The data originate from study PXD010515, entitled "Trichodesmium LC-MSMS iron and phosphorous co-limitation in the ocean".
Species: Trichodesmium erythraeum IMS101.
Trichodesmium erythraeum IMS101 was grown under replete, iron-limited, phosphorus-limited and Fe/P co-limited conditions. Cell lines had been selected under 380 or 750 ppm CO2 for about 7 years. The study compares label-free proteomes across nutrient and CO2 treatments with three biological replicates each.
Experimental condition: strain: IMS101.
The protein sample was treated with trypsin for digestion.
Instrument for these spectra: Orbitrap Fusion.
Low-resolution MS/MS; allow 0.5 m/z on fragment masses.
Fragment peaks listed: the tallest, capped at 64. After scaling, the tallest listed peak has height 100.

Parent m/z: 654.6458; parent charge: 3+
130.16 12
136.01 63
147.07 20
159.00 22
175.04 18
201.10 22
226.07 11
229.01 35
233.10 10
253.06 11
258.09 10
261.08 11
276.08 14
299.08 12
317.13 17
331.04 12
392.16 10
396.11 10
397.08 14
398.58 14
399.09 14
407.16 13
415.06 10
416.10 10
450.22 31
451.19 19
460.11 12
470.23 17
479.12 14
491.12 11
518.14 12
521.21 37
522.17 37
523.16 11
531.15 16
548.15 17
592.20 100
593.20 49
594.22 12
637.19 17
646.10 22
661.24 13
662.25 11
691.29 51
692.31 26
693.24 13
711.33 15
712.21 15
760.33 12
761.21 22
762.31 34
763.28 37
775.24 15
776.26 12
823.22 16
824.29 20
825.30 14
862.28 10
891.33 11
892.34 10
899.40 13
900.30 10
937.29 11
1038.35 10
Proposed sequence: VEYYSVTDNEAVAAFQR (confident)
Mods: none
Mass error: -0.6 ppm
Explained intensity: 47%
Cleavages seen: 11 of 16
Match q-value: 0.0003
Protein's organism: Trichodesmium erythraeum
Stretches of unproven order: V1-E2, Y4-S5, V6-D8, F15-Q16
Assigned peaks:
592.20 y5
136.01 imm Y
691.29 y6
593.20 y5 iso1
521.21 y4
229.01 b2
762.31 y7
450.22 y3
692.31 y6 iso1
201.10 a2
824.29 b7-H2O
175.04 y1
470.23 b8-H2O^2+
712.21 b13-H2O^2+
479.12 b8^2+
661.24 y12^2+
891.33 y8
261.08 y4^2+
392.16 b3